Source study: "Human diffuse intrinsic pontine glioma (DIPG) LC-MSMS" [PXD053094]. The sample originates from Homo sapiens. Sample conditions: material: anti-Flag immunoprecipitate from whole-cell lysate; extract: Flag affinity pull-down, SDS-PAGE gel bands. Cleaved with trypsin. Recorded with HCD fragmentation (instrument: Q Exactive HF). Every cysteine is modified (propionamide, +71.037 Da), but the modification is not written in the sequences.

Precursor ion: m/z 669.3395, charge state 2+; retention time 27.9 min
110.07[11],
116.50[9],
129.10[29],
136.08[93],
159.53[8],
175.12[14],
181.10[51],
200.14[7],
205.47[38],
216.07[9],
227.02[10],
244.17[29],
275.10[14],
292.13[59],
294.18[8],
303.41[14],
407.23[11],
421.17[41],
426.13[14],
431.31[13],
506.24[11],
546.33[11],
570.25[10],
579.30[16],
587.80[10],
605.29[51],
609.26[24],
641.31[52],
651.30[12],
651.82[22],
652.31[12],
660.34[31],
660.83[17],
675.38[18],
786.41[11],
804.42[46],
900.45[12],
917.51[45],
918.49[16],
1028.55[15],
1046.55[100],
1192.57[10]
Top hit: YQEIEEDRKK, probability 99%
Modified residues: none | Molecular formula: C57H92N16O21 | Share of listed intensity explained: 53% | Bonds covered: 6 of 9 | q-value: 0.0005 | Protein: Coiled-coil domain-containing protein 9 (CCDC9, Q9Y3X0) | Species: Homo sapiens | Neutral mass: 1336.664 Da | Order not shown by the fragments: E6-D7, R8-K10
Peak identities:
y3: 431.31
y5: 675.38
y6: 804.42
y7: 917.51
y8: 1046.55
y9++: 587.80
b2: 292.13
b3: 421.17
y1-H2O: 129.10
y6-H2O: 786.41
y9-NH3++: 579.30
b2-NH3: 275.10
prec-H2O++: 660.34
prec-NH3++: 660.83
imm(Y): 136.08